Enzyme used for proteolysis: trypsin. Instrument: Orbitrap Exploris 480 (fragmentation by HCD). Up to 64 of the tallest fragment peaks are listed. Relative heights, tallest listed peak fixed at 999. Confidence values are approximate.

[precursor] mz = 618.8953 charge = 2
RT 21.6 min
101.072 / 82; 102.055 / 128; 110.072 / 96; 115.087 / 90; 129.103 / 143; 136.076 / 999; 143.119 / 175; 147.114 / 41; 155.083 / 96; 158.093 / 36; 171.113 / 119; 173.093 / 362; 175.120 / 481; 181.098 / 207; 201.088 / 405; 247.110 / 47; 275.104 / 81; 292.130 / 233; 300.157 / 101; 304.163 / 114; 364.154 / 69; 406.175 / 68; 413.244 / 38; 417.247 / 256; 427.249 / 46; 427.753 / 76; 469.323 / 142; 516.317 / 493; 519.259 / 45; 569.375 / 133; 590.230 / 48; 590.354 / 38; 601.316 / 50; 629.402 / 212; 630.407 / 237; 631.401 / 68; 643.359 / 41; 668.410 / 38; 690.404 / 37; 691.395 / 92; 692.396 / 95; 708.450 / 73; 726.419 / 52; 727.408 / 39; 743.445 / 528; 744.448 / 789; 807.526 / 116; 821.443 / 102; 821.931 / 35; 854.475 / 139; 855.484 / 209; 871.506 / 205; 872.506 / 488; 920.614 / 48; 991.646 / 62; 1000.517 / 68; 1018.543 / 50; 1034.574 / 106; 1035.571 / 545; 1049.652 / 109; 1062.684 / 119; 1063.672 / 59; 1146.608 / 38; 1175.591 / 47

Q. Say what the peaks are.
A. [(102.055, "imm. E"), (143.119, "a2"), (158.093, "y1-NH3"), (171.113, "b2"), (175.120, "y1"), (300.157, "b3"), (413.244, "b4"), (469.323, "y8^2"), (569.375, "y5"), (668.410, "b6"), (708.450, "y6-NH3"), (807.526, "y7-NH3"), (920.614, "y8-NH3"), (991.646, "b9"), (1049.652, "y9-NH3"), (1062.684, "b10")]

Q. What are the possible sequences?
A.
1. AVEIVRPLLAR (0.99)
Another precursor seems to contribute: AEYQNIVLER (2+, m/z 617.83): b2 201.088, y2 304.163, b3 364.154, y3 417.247, y4 516.317, y5 629.402, y6 743.445, y7 871.506, y8 1034.574